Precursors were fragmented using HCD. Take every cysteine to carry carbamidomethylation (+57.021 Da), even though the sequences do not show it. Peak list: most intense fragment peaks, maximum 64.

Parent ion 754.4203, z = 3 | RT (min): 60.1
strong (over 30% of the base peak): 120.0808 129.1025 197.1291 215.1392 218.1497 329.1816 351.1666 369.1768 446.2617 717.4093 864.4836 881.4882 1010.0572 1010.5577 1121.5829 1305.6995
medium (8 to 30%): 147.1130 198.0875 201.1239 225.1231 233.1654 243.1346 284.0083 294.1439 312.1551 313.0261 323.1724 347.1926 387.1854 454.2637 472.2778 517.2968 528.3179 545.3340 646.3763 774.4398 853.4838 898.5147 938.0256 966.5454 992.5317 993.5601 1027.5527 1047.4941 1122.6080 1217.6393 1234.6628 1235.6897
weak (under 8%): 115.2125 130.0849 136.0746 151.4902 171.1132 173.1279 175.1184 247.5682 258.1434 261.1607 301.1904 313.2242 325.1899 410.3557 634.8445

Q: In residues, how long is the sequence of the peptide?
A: Residues: 21.

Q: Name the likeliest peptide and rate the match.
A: SRSGELAVRALEQFATVVEAK (very likely)

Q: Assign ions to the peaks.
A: 147.1130 -> y1, 218.1497 -> y2, 347.1926 -> y3, 446.2617 -> y4, 545.3340 -> y5, 646.3763 -> y6, 717.4093 -> y7, 864.4836 -> y8, 992.5317 -> y9, 1121.5829 -> y10, 1234.6628 -> y11, 1305.6995 -> y12, 1027.5527 -> b10, 129.1025 -> y1-H2O, 130.0849 -> y1-NH3, 201.1239 -> y2-NH3, 329.1816 -> y3-H2O, 1217.6393 -> y11-NH3, 171.1132 -> internal AV, 215.1392 -> internal EL-CO, 225.1231 -> internal EL-H2O, 243.1346 -> internal EL, 387.1854 -> internal SGEL, 120.0808 -> immonium F

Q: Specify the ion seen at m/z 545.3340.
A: Assignment for m/z 545.3340: y5, i.e. the last 5 residues (VVEAK), charge 1+.